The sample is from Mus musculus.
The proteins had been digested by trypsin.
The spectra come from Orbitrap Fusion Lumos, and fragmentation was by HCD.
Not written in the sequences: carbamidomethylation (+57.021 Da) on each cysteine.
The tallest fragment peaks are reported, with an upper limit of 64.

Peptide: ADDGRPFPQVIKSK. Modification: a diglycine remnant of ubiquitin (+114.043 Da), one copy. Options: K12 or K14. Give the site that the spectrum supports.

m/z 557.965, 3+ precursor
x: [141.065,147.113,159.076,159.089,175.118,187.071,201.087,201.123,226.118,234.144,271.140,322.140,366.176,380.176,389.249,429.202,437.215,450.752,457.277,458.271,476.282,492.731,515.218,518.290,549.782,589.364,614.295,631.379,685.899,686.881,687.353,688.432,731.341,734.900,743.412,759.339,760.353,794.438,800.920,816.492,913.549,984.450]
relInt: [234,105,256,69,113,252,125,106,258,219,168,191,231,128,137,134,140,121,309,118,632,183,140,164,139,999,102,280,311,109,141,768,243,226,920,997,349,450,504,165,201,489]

K12 accounts for y1 at 147.113 and y2 at 234.144, which K14 cannot do. The modification resides on K12; written in full, ADDGRPFPQVIK[GG]SK.

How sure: high
What each peak is: 147.113: y1, 159.076: a2, 187.071: b2, 226.118: int PQ, 234.144: y2, 380.176: b7++, 457.277: y7++, 458.271: y3-H2O, 476.282: y3, 492.731: b9++, 515.218: b5, 589.364: y4, 685.899: y11++, 688.432: y5, 731.341: a7, 734.900: y12-NH3++, 743.412: y12++, 759.339: b7, 800.920: y13++, 816.492: y6, 913.549: y7, 984.450: b9